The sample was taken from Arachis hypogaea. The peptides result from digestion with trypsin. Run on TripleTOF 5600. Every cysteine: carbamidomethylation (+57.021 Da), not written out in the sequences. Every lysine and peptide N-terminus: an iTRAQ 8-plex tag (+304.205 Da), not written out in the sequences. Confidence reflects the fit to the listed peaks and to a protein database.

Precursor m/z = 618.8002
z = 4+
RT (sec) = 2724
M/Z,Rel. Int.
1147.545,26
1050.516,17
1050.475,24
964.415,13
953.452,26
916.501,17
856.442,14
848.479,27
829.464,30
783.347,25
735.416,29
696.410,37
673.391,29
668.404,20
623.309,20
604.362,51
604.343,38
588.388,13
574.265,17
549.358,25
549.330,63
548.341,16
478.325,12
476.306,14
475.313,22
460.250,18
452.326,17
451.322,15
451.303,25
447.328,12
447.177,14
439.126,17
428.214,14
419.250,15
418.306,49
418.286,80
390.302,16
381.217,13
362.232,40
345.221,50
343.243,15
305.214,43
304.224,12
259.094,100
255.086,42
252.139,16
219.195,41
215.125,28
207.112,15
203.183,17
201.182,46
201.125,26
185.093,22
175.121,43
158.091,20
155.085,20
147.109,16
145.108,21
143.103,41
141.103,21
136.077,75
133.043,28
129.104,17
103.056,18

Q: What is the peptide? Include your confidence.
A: LMFCPSITAPPGLCYDIGR, 99%

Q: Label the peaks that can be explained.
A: imm C(cam) 133.04; imm Y 136.08; y1-17 158.09; y1 175.12; cleaved tag 305.21; y3 345.22; a1 390.30; int(CYD) 439.13; y4 460.25; b2 549.33; y5 623.31; a3 668.40; b3 696.41; y6 783.35; b4 856.44; y8 953.45; y9 1050.52; y10 1147.55

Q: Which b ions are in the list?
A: b2, b3 and b4.

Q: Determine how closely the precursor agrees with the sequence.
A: Error in ppm: -24.3 (calculated m/z 618.8152).

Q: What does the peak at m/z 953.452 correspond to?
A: m/z 953.452 is assigned as y8, that is, the last 8 residues (GLCYDIGR), charge 1+.